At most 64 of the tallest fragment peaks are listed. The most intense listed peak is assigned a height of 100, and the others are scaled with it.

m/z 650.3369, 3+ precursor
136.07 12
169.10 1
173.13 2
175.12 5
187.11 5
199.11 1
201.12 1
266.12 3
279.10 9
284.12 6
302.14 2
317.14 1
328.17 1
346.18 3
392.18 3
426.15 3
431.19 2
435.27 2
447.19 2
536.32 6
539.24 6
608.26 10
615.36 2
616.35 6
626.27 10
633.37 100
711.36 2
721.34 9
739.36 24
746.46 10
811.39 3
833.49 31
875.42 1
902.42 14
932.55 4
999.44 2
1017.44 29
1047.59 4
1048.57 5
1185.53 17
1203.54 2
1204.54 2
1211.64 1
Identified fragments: 175.12 -> y1+, 435.27 -> y3+, 536.32 -> y4+, 633.37 -> y5+, 746.46 -> y6+, 833.49 -> y7+, 1047.59 -> y9+, 266.12 -> b2+, 426.15 -> b3+, 539.24 -> b4+, 626.27 -> b5+, 739.36 -> b6+, 902.42 -> b7+, 1017.44 -> b8+, 1203.54 -> b10+, 615.36 -> y5-H2O+, 608.26 -> b5-H2O+, 721.34 -> b6-H2O+, 999.44 -> b8-H2O+, 1185.53 -> b10-H2O+, 711.36 -> a6+, 169.10 -> internal VS-H2O, 173.13 -> internal LS-CO, 187.11 -> internal VS, 199.11 -> internal PT, 201.12 -> internal LS, 279.10 -> internal YD, 284.12 -> internal DVS-H2O, 302.14 -> internal DVS, 328.17 -> internal PTF-H2O, 346.18 -> internal PTF, 392.18 -> internal LYD
ID: HQC(cam)LSLYDVSIPTFLR [secure]
Chemical formula: C88H137N23O25S | Intensity explained: 89% | Backbone bonds with an ion: 13 of 15 | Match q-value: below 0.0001 | From protein: DUF1993 domain-containing protein (SMACR_03562, A0A8S9A592) | Position in protein: 6-21 | Neutral mass: 1947.989 Da | Order not shown by the fragments: H1-Q2, F14-L15

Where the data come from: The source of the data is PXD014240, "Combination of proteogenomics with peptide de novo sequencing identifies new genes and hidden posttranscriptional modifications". In terms of species, the sample is from Sordaria macrospora. Recorded for this sample: strain: R19027 (wild type); genotype: wild type; genome: PRJNA391581; material: mycelium; time: 7 days; medium: BMM liquid medium; method: trypsin digestion, pH 8. Digestion of the proteins employed trypsin.